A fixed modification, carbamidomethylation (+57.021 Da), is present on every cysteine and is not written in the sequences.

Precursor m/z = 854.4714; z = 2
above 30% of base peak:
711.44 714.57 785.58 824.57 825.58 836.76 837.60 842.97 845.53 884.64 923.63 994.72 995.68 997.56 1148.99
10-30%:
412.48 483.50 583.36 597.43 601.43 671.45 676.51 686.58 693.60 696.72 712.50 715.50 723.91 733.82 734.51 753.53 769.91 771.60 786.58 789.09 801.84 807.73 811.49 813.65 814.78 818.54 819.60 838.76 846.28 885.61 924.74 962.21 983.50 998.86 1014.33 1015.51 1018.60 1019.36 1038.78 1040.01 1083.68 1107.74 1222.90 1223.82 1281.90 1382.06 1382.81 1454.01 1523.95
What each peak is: {"y5": 483.50, "y6 +N": 597.43, "y7 +N": 711.44, "y8 +I": 824.57, "y9 +V": 923.63, "y10 +A": 994.72, "y11 +I": 1107.74, "y12 +D": 1222.90, "y15 +SDV": 1523.95, "b6": 601.43, "b7 +I": 714.57, "b8 +A": 785.58, "b9 +V": 884.64, "b10 +I": 997.56, "b6-H2O": 583.36, "a7": 686.58, "prec-H2O(2+)": 845.53, "y7 isotope": 712.50, "b7 isotope": 715.50, "b8 isotope": 786.58, "y8 isotope": 825.58, "b9 isotope": 885.61, "y9 isotope": 924.74, "y10 isotope": 995.68, "y12 isotope": 1223.82}
Candidate peptides:
1. ALSDVDIAVINNGVATK[Label:13C(6)15N(2)], 99%
PTMs: a heavy SILAC label on K17
Molecular formula: C67[13C]6H126N18[15N]2O26
Precursor mass error: -0.7 ppm
Observed mass: 1706.928 Da

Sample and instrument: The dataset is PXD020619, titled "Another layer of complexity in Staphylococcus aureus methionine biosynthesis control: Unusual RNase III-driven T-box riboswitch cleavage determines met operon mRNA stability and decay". The sample under study is from Staphylococcus aureus subsp. aureus str. Newman. Proteins were cut into peptides with trypsin. Which fragmentation method? CID. Fragments were measured at unit resolution, so match them within 0.5 m/z.